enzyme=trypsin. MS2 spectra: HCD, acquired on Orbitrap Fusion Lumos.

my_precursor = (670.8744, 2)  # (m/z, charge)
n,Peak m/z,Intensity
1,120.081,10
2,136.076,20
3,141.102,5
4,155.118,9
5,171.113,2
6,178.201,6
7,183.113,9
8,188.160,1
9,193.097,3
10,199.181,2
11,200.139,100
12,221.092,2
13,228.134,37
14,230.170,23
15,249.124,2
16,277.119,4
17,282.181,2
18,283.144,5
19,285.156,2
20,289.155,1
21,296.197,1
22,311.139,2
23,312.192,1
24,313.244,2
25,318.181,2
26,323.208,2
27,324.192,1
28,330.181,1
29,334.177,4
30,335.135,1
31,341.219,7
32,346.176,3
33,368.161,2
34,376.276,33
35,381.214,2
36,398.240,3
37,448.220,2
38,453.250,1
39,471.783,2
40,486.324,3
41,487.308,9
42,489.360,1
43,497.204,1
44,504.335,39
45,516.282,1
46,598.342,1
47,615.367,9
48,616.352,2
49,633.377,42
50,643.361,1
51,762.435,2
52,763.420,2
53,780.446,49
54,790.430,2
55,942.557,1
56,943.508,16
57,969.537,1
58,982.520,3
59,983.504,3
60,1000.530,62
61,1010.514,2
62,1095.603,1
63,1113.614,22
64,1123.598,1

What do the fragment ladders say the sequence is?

Neutral mass 1339.734 Da (precursor m/z 670.8744, 2+).

y ladder as read from the C-terminus, with water plus a proton (19.018) as the base:
y1 376.276: +357.258 = K(+229.16)
y2 504.335: +128.059 = Q
y3 633.377: +129.042 = E
y4 780.446: +147.069 = F
y5 943.508: +163.062 = Y
y6 1000.530: +57.022 = G
y7 1113.614: +113.084 = L/I
From the final y ion to the full peptide (MH+): 227.13 = a gap consistent with A + R, or L/I + N, or Q + V

b ladder as read from the N-terminus, with a proton (1.007) as the base:
b2 228.134: +227.127 = a gap consistent with A + R, or L/I + N, or Q + V
b3 341.219: +113.085 = L/I
b4 398.240: +57.021 = G

Result: [gap 227.127]LGYFEQK(+229.16), incomplete where a mass is shown. Each L may be isoleucine.

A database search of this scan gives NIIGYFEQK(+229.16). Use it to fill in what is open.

227.127 = NI (calculated 227.127)
Whole peptide: calculated 1339.734 Da, measured 1339.734.

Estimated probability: 99%
Annotation: [(200.139, "a2"), (1000.530, "y6"), (780.446, "y4"), (633.377, "y3"), (504.335, "y2"), (228.134, "b2"), (376.276, "y1"), (230.170, "whole tag"), (1113.614, "y7"), (136.076, "Y immonium"), (943.508, "y5"), (120.081, "F immonium"), (487.308, "y2-NH3"), (615.367, "y3-H2O"), (341.219, "b3"), (283.144, "int(YF-CO)"), (277.119, "int(FE)"), (334.177, "int(IGY)"), (193.097, "int(GY-CO)"), (486.324, "y2-H2O"), (398.240, "b4"), (982.520, "y6-H2O"), (983.504, "y6-NH3"), (221.092, "int(GY)"), (323.208, "b3-H2O"), (368.161, "int(GYF)"), (249.124, "int(FE-CO)"), (763.420, "y4-NH3"), (171.113, "int(IG)"), (616.352, "y3-NH3"), (311.139, "int(YF)"), (762.435, "y4-H2O"), (381.214, "b4-NH3"), (497.204, "int(GYFE)"), (1095.603, "y7-H2O"), (324.192, "b3-NH3")]